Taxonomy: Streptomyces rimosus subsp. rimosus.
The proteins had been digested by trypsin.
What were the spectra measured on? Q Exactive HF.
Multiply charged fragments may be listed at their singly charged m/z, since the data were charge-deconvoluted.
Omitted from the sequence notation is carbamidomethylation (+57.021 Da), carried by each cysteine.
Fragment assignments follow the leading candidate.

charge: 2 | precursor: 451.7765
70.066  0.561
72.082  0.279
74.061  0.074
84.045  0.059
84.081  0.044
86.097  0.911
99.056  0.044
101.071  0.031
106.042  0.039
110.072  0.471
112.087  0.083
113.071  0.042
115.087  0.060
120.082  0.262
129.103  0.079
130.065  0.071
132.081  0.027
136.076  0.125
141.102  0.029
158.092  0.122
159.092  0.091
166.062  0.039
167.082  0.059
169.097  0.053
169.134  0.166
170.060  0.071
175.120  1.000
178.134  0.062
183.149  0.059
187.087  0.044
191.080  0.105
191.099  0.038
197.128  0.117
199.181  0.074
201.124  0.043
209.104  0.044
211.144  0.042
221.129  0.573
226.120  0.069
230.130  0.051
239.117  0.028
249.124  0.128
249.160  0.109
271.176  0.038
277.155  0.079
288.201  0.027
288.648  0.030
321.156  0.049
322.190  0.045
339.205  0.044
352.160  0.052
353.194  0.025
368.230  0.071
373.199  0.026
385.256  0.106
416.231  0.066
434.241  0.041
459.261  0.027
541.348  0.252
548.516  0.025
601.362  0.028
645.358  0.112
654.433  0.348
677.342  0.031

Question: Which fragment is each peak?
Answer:
| m/z | ion |
|---|---|
| 175.120 | y(1) |
| 86.097 | L/I immonium |
| 221.129 | a(2) |
| 70.066 | P immonium |
| 654.433 | y(6) |
| 72.082 | V immonium |
| 120.082 | F immonium |
| 541.348 | y(5) |
| 169.134 | internal VP-CO |
| 249.124 | b(2) |
| 158.092 | y(1)-NH3 |
| 197.128 | internal VP |
| 385.256 | y(3) |
| 112.087 | R-NH3 immonium |
| 74.061 | a(1) |
| 368.230 | y(3)-NH3 |
| 183.149 | internal PI-CO |
| 211.144 | internal PI |
| 271.176 | y(5)(2+) |
| 288.201 | y(2) |

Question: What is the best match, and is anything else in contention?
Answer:
  TFLGVPIR - fairly confident

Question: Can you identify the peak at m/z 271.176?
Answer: m/z: 271.176 | Ion: y(5)(2+) | Description: the last 5 residues (GVPIR), charge 2+

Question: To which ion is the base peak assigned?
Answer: Ion y(1) is the peak at m/z 175.120: the last residue (R), charge 1+.

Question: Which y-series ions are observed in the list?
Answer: y1, y2, y3, y5 and y6.